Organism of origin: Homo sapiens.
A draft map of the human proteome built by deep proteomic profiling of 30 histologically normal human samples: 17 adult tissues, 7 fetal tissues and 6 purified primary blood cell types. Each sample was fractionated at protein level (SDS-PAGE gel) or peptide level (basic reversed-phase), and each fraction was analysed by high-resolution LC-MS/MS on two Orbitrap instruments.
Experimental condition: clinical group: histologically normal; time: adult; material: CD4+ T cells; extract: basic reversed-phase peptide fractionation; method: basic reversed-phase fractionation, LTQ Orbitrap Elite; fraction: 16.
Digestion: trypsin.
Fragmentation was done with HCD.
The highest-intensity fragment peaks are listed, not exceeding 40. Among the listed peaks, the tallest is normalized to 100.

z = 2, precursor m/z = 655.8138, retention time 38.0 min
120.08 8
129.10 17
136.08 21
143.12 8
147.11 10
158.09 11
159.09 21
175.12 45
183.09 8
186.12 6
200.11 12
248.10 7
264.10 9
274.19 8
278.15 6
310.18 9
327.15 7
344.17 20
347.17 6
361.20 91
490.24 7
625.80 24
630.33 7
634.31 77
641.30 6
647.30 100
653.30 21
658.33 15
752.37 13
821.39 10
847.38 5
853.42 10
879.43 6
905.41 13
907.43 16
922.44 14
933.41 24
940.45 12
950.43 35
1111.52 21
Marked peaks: 647.30 [precursor-NH3++], 361.20 [y2], 175.12 [y1], 950.43 [b8], 933.41 [b8-NH3], 159.09 [imm W], 1111.52 [y9], 136.08 [imm Y], 653.30 [y4], 344.17 [y2-NH3], 658.33 [b6], 922.44 [y7-H2O], 752.37 [y5], 200.11 [b1], 940.45 [y7], 158.09 [y1-NH3], 821.39 [b7], 853.42 [y6], 630.33 [a6], 490.24 [y3], 641.30 [b6-NH3]
Leading candidate: [+43.0058]-RGNSTVYEWR
Estimated probability: 0.99
Precursor mass error: -2.5 ppm; Intensity explained: 67%; Bonds covered: 8 of 9; Source protein: CDK5 regulatory subunit-associated protein 3 (CDK5RAP3, Q96JB5); Location: 233-242; Organism: Homo sapiens; Order taken from the database: G2-N3